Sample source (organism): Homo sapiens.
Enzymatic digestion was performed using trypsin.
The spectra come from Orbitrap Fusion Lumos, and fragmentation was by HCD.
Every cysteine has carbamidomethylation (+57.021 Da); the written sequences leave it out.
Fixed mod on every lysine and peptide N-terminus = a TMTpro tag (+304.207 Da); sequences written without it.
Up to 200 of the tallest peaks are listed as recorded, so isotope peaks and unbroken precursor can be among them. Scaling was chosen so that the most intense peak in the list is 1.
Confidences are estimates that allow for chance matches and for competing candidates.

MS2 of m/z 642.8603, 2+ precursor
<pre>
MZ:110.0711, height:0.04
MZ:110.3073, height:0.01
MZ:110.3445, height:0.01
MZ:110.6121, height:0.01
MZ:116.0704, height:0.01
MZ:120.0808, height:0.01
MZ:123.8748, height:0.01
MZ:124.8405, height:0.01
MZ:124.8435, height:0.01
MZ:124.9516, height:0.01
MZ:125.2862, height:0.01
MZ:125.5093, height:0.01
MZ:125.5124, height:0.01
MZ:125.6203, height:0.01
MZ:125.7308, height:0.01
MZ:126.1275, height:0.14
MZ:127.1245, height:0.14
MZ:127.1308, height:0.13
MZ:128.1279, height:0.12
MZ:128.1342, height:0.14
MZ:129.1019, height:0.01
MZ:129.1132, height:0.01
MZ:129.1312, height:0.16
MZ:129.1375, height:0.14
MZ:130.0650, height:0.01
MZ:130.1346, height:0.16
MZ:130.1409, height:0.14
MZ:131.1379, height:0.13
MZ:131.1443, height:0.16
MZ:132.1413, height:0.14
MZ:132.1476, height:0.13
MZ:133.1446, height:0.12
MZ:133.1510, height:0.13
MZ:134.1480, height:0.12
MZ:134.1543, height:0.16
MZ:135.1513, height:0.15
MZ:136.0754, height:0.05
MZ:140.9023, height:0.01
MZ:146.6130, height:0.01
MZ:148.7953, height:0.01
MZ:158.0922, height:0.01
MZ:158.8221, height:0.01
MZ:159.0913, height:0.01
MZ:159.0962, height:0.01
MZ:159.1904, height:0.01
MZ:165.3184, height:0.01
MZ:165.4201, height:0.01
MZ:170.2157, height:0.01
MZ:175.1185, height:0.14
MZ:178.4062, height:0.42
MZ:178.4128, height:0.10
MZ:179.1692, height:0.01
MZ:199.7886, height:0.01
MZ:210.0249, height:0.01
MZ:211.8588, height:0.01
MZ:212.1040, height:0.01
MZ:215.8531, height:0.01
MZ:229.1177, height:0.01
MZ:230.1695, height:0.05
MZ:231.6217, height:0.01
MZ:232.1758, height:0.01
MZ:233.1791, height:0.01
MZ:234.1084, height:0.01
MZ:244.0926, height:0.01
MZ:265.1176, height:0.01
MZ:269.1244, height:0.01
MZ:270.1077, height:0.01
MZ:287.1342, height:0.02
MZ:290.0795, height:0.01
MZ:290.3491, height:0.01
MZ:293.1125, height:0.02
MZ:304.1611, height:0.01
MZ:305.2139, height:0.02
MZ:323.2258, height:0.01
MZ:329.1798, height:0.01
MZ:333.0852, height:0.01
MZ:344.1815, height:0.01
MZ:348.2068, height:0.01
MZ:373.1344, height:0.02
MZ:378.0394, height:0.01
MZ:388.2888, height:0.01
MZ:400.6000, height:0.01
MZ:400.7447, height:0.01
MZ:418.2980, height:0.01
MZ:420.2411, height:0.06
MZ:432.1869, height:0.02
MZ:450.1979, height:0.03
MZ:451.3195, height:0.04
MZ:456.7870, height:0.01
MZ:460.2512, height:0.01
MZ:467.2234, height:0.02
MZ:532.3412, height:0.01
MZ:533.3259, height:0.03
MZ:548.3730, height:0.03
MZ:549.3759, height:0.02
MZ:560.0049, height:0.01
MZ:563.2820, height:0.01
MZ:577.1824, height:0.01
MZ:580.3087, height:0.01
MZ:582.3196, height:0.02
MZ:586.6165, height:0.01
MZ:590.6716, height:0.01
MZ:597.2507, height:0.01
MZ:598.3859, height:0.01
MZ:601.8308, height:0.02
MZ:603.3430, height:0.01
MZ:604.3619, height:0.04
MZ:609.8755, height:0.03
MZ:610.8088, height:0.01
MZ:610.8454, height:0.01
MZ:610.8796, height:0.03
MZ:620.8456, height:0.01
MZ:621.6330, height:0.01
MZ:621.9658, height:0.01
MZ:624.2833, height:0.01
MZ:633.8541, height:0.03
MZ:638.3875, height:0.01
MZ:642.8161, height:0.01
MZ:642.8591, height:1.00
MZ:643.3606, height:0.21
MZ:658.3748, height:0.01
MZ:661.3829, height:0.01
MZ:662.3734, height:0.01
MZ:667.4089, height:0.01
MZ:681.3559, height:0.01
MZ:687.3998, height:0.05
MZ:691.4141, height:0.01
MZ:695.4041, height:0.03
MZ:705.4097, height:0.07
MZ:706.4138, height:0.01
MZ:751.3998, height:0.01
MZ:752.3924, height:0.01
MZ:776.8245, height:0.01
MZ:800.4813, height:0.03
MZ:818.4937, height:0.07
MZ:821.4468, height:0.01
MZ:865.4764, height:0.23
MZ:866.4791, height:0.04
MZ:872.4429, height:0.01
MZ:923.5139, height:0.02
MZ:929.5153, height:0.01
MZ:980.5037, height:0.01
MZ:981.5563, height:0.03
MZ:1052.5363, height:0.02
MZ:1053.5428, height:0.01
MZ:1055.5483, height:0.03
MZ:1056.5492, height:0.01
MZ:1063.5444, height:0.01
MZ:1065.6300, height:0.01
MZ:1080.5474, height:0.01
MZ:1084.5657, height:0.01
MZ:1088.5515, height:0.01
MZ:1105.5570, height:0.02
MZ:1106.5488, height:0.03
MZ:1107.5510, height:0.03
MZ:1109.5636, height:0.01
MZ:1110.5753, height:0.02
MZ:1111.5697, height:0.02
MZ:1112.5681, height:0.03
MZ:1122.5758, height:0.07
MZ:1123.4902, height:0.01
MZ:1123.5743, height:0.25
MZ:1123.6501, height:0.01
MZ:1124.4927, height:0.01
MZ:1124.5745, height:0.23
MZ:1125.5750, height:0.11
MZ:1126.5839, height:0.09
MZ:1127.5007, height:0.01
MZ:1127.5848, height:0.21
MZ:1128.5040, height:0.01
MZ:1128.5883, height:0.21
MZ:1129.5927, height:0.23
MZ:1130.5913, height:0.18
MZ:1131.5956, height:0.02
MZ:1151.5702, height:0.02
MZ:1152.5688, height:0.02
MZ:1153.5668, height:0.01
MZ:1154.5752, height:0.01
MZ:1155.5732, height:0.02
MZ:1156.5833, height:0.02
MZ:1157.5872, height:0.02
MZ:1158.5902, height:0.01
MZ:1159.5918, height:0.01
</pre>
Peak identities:
642.86 prec^2
865.48 y7
643.36 prec^2 M+1
134.15 reporter
129.13 reporter
130.13 reporter
131.14 reporter
135.15 reporter
128.13 reporter
175.12 y1
132.14 reporter
127.12 reporter
130.14 reporter
126.13 reporter
129.14 reporter
133.15 reporter
127.13 reporter
131.14 reporter
132.15 reporter
134.15 reporter
133.14 reporter
128.13 reporter
705.41 b4
818.49 b5
420.24 b1
687.40 b4-18
136.08 imm(Y)
604.36 b3
866.48 y7 M+1
450.20 y3-17
533.33 b2
633.85 prec-18^2
981.56 b6
800.48 b5-18
305.21 intact tag
287.13 y2-17
467.22 y3
681.36 y5
304.16 y2
752.39 y6
158.09 y1-17
580.31 y4
706.41 b4 M+1
563.28 y4-17
129.11 imm(R)
Proposed peptide: DLATIYER (confident)
Calculated monoisotopic mass: 1283.7046 Da
Backbone bonds with an ion: 7 of 7
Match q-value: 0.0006
Residues whose order the peaks leave open: none